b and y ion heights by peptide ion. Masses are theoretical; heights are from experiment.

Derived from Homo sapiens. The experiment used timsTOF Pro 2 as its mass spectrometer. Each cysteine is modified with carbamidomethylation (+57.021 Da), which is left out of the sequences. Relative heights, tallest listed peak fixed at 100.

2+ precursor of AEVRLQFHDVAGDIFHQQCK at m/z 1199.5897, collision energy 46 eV
563.2606 64 y4
1096.5535 100 b9
1203.5575 89 y10
1302.6260 27 y11
1438.7074 40 b13
1551.7914 11 b14

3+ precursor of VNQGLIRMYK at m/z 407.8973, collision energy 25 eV
310.1761 77 y2
399.1987 70 b4
456.7578 97 b8 2+
504.7866 78 y8 2+
561.8080 100 y9 2+
597.3177 85 y4
710.4018 19 y5
823.4858 43 y6
880.5073 75 y7

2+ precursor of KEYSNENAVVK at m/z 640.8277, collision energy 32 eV
860.4472 55 y8
936.4058 10 b8
1023.5106 59 y9
1035.4741 100 b9
1152.5531 73 y10

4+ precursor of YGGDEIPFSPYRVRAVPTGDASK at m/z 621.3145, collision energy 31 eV
234.1448 5 y2
305.1819 100 y3
393.1405 29 b4
477.2303 43 y5
522.1830 43 b5
635.2672 22 b6
675.3308 53 y7
774.3992 62 y8
802.4312 59 y15 2+
924.4918 83 y17 2+
981.0338 36 y18 2+

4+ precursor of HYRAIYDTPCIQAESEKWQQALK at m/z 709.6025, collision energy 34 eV
460.2247 82 b7 2+
510.7485 100 b8 2+
639.2902 97 b10 2+
759.8616 30 b12 2+
773.4305 31 y6
804.4152 40 b6
859.9302 41 y14 2+
901.5254 9 y7
908.4565 32 y15 2+
1020.4897 21 b8
1030.5680 37 y8
1246.6426 10 y10
1445.7383 36 y12

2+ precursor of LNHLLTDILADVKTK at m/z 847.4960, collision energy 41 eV
365.1932 100 b3
475.3239 51 y4
478.2773 83 b4
591.3613 65 b5
661.3879 77 y6
887.5560 70 y8
920.5200 59 b8
1002.5830 66 y9
1033.6040 67 b9
1103.6306 40 y10
1104.6411 36 b10
1216.7147 52 y11
1219.6681 93 b11
1329.7988 23 y12

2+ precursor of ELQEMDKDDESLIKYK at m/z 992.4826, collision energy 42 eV
310.1761 100 y2
438.2711 58 y3
631.2756 56 b5
746.3026 55 b6
751.4713 40 y6
995.5408 32 y8
1104.4514 49 b9

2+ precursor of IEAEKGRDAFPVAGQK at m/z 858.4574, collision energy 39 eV
599.3511 73 y6
628.3301 100 b6
817.4567 50 y8
899.4581 26 b8
1117.5636 39 b10
1145.6062 58 y11
1473.7809 55 y14

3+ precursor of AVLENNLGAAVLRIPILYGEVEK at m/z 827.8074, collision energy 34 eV
284.1969 46 b3
413.2395 34 b4
524.2897 47 y9 2+
527.2824 30 b5
561.2878 27 y5
641.3253 16 b6
658.8823 29 y11 2+
661.3830 44 b13 2+
715.4243 34 y12 2+
717.9250 36 b14 2+
724.3512 40 y6
754.4094 28 b7
764.9585 29 y13 2+
766.4514 40 b15 2+
800.4771 34 y14 2+
811.4308 30 b8
835.9956 38 y15 2+
837.4352 34 y7
864.5063 100 y16 2+
879.5355 33 b17 2+
882.4680 30 b9
921.0484 34 y17 2+
950.5193 22 y8
978.0698 33 y18 2+
1035.0913 55 y19 2+
1047.5721 57 y9
1052.5735 20 b11
1099.6127 50 y20 2+
1156.1547 32 y21 2+
1165.6576 4 b12
1434.8428 20 b14

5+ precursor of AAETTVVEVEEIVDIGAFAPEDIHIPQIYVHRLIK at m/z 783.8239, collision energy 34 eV
373.1718 27 b4
474.2195 27 b5
573.2878 44 b6
666.4410 28 y5
672.3563 28 b7
801.3989 34 b8
815.5012 63 y13 2+
986.0624 51 y16 2+
1021.5809 100 y17 2+
1029.5099 26 b10
1095.1151 57 y18 2+
1158.5525 29 b11
1159.1444 26 y20 2+
1266.7681 17 y10
1271.6366 11 b12
1373.6947 29 b26 2+
1485.7319 11 b14

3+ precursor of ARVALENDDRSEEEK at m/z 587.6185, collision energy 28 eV
276.1554 26 y2
446.7040 28 y7 2+
534.2406 17 y4
614.3074 26 b11 2+
640.3777 33 b6
678.8287 51 b12 2+
743.3500 52 b13 2+
807.8713 100 b14 2+
869.4476 18 b8

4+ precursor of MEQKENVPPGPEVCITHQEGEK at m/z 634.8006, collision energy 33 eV
333.1768 47 y3
364.1721 45 y6 2+
389.1489 35 b3
462.2195 32 y4
527.2553 64 b9 2+
646.2865 39 b5
727.3369 51 y6
760.3294 38 b6
790.8723 100 y14 2+
798.3633 30 b14 2+
828.3846 25 y7
839.3987 65 y15 2+
859.3978 40 b7
941.4687 41 y8
1426.6631 33 y12

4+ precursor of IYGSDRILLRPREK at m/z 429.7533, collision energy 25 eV
277.1547 60 b2
529.3093 100 y4
590.8855 64 y9 2+
691.9150 74 y11 2+
720.4257 27 y12 2+
805.4203 63 b7

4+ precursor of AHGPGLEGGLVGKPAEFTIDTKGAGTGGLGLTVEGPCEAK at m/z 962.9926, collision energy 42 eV
218.1499 36 y2
347.1925 49 y3
388.6879 78 b9 2+
533.2831 52 b6
580.7844 65 y11 2+
587.3224 51 b13 2+
661.2974 44 y6
671.3673 51 b15 2+
735.8886 22 b16 2+
776.3686 45 b9
790.3400 52 y7
889.4084 60 y8
889.4526 54 b10
916.4887 47 b19 2+
974.0021 57 b20 2+
988.5211 100 b11
990.4561 20 y9
1045.5425 21 b12
1103.5402 28 y10
1152.6028 53 b24 2+
1160.5616 26 y11
1173.6375 27 b13
1338.6628 46 y27 2+
1470.7699 30 b16
1545.7577 53 y16